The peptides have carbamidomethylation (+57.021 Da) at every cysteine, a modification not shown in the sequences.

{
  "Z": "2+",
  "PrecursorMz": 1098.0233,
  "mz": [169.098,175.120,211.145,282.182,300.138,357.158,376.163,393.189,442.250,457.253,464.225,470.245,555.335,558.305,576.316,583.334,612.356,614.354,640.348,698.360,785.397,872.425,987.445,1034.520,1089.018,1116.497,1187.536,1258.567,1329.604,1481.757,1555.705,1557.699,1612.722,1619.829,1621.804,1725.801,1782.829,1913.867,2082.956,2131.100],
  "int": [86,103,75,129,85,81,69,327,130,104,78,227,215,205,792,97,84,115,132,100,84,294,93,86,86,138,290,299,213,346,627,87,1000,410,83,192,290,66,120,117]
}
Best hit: LPAMGLGPEAAAEDSSGPSPNAR - 99%
Modified residues: none
Theoretical neutral mass: 2194.0324 Da
Precursor mass error: -0.2 ppm
Backbone bonds with an ion: 16 of 22
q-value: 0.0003
Neutral mass: 2194.032 Da
Order not fixed by the main ion series: L1-P2, P8-E9, G17-S19, P20-A22
Assignments: 169.10 is PA internal, 175.12 is y1, 211.15 is b2, 282.18 is b3, 300.14 is PAM internal, 357.16 is PAMG internal, 442.25 is a5, 457.25 is y4, 470.25 is b5, 555.34 is a6, 583.33 is b6, 612.36 is a7, 640.35 is b7, 698.36 is y7, 785.40 is y8, 872.43 is y9, 987.45 is y10, 1089.02 is precursor-H2O^2, 1116.50 is y11, 1187.54 is y12, 1258.57 is y13, 1329.60 is y14, 1555.71 is y16, 1612.72 is y17, 1725.80 is y18, 1782.83 is y19, 1913.87 is y20

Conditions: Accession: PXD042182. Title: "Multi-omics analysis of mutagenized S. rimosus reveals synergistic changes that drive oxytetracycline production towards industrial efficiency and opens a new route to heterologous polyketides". Biological source: Streptomyces rimosus subsp. rimosus. Recorded for this sample: material: cells. For digestion, trypsin was used. Run on Q Exactive HF. These are deconvoluted peaks, so an ion of higher charge, the precursor included, can appear at its 1+ m/z.